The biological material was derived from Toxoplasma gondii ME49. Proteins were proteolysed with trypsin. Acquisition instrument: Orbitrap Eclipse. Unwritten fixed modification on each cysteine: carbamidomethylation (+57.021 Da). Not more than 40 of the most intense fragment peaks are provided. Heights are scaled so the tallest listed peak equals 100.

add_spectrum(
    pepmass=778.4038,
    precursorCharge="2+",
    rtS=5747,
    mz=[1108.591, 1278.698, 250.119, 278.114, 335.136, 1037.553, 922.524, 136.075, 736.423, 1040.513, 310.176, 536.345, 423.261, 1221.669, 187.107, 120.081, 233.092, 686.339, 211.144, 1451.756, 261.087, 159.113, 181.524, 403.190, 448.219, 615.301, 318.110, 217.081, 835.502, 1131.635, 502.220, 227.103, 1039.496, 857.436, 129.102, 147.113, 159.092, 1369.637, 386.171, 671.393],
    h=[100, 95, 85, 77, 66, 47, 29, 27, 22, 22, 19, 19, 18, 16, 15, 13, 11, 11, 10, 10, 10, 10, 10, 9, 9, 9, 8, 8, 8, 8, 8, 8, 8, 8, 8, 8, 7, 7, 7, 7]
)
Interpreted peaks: 129.102 [y1-18]; 136.075 [immonium Y]; 147.113 [y1]; 159.113 [int(SV-28)]; 187.107 [int(SV)]; 250.119 [a2]; 261.087 [b2-17]; 278.114 [b2]; 310.176 [y2]; 318.110 [b3-17]; 335.136 [b3]; 423.261 [y3]; 448.219 [b4]; 536.345 [y4]; 736.423 [y6]; 922.524 [y8]; 1037.553 [y9]; 1108.591 [y10]; 1221.669 [y11]; 1278.698 [y12]
Best candidate: NYGLADSVAEILYK 0.99
Monoisotopic mass: 1554.7930 Da; Mass error: +0.0 ppm; Explained intensity: 78%; Bond coverage: 10 of 13; Neutral mass: 1554.793 Da; Order taken from the database: N1-Y2, S7-V8, A9-E10